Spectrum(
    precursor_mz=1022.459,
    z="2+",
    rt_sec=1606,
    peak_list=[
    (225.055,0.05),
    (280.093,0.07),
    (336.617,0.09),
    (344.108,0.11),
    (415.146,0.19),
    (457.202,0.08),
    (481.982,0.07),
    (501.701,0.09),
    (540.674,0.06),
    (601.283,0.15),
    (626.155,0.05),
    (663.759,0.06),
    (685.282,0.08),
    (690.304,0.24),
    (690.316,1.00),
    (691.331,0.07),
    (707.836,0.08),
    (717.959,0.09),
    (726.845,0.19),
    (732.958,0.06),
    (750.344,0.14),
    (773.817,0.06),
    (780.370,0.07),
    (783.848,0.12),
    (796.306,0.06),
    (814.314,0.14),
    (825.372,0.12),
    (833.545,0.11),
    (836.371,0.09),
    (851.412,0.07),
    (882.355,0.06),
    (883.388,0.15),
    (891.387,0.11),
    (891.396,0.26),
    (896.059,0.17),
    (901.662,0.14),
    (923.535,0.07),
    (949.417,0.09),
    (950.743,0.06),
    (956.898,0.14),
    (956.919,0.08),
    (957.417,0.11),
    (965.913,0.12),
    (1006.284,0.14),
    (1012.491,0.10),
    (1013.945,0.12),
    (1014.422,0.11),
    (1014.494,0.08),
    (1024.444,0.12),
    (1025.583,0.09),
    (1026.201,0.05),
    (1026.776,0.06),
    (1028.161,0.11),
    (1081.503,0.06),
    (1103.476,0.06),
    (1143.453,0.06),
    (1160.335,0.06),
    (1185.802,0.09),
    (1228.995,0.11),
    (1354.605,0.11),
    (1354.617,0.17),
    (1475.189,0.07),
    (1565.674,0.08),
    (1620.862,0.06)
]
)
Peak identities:
344.108: b3
415.146: b4
685.282: b7
690.316: y6
796.306: b8-H2O
814.314: b8
825.372: b15-NH3++
891.387: b16++
956.919: b17++
957.417: b17++ isotope
1013.945: precursor-NH3++
1354.605: b12
1565.674: b14
First choice: [+42.0106]-GEDAAQAEKFQHPNTDML, probability 0.90
Modifications: acetylation on the N-terminus; Calculated monoisotopic mass: 2042.9004 Da; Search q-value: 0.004; Protein match: Caveolae-associated protein 2 (Cavin2, Q63918); Location: 2-19; Order taken from the database: G1-D3, A5-A7, K9-H12, P13-N14, T15-D16

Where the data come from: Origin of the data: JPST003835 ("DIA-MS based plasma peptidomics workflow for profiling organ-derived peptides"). Derived from Mus musculus. The sample: material: plasma; extract: endogenous peptide extract. Keep in mind that nobody digested this sample with a protease before measuring it. Instrument = timsTOF HT.